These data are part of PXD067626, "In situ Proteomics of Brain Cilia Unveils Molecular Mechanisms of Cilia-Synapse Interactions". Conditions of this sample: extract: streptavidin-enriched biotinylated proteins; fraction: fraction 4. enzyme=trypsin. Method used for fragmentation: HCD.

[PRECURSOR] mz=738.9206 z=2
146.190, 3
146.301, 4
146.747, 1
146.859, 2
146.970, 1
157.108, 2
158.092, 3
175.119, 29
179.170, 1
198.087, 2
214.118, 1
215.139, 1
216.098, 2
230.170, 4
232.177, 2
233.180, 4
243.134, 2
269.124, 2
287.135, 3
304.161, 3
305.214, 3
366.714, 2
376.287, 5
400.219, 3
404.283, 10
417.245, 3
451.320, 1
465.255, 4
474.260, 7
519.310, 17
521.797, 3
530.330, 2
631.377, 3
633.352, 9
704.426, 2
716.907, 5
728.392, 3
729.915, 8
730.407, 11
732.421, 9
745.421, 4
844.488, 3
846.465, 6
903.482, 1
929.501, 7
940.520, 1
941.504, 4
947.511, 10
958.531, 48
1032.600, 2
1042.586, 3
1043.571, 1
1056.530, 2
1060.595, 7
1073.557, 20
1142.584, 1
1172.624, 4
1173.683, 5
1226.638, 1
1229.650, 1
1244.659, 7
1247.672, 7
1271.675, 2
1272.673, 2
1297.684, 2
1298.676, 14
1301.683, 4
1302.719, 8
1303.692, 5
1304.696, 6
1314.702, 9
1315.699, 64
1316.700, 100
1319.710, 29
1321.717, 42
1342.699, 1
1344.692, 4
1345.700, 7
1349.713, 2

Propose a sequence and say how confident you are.
(+304.21)-VDNVNTIIER
Conf.: 99%
Could also be: none found

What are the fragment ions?
175.119 -> y1; 304.161 -> y2; 417.245 -> y3; 530.330 -> y4; 631.377 -> y5; 745.421 -> y6; 844.488 -> y7; 958.531 -> y8; 1073.557 -> y9; 404.283 -> b1; 519.310 -> b2; 633.352 -> b3; 732.421 -> b4; 846.465 -> b5; 947.511 -> b6; 1060.595 -> b7; 1173.683 -> b8; 1302.719 -> b9; 157.108 -> y1-18; 158.092 -> y1-17; 287.135 -> y2-17; 400.219 -> y3-17; 728.392 -> y6-17; 940.520 -> y8-18; 941.504 -> y8-17; 1056.530 -> y9-17; 929.501 -> b6-18; 1042.586 -> b7-18; 1043.571 -> b7-17; 376.287 -> a1; 704.426 -> a4; 1032.600 -> a7; 729.915 -> p-18^2; 730.407 -> p-17^2; 198.087 -> int NT-18; 214.118 -> int NV; 215.139 -> int TI; 216.098 -> int NT; 243.134 -> int IE; 305.214 -> intact tag

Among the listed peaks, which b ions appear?
b1, b2, b3, b4, b5, b6, b7, b8 and b9.